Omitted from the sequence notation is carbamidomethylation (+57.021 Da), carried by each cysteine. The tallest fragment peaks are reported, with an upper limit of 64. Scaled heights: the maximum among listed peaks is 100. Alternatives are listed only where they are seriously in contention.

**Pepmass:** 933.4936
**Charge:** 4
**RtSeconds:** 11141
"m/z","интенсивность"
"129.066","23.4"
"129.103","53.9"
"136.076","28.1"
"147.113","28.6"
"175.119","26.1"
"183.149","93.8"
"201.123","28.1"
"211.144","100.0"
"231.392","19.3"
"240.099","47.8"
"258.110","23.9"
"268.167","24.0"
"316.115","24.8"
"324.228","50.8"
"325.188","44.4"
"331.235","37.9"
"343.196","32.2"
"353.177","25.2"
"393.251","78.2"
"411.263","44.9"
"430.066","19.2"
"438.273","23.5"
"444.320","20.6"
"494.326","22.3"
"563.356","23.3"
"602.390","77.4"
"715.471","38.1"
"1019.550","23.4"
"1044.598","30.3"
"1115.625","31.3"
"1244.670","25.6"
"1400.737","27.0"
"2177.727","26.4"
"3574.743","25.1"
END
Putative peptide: EQIEPLHEMVQAMGLPLLSITGVEADDVIGTLALK
ID confidence: 0.90
Other possibilities: -
Matched intensity: 47%
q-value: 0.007
From protein: DNA polymerase I (polA, B4EZ66)
Measured neutral mass: 3729.945 Da
Order not fixed by the main ion series: E1-Q2, I3-V23, D26-V28, G30-T31, A33-L34
Peak assignments: y1-H2O (129.103) | y1 (147.113) | b2-H2O (240.099) | b2 (258.110) | int. GLP (268.167) | int. EAD (316.115) | int. LPL (324.228) | y3 (331.235) | a3 (343.196) | int. PLLS (411.263) | y4 (444.320) | y6 (602.390) | y7 (715.471) | y10 (1044.598) | y11 (1115.625) | y12 (1244.670)

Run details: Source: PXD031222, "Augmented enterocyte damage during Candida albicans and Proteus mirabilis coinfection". The study's record names Candida albicans and Proteus mirabilis HI4320. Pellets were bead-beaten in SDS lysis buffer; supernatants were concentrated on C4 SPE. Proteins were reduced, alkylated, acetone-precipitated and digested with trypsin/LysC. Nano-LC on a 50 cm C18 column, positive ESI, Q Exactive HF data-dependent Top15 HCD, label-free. Experimental condition: strain: HI4320; medium: KBM cell culture medium; treatment: none (unconditioned medium); time: 5 h. Digest: trypsin. Mass spectrometer used: Q Exactive HF.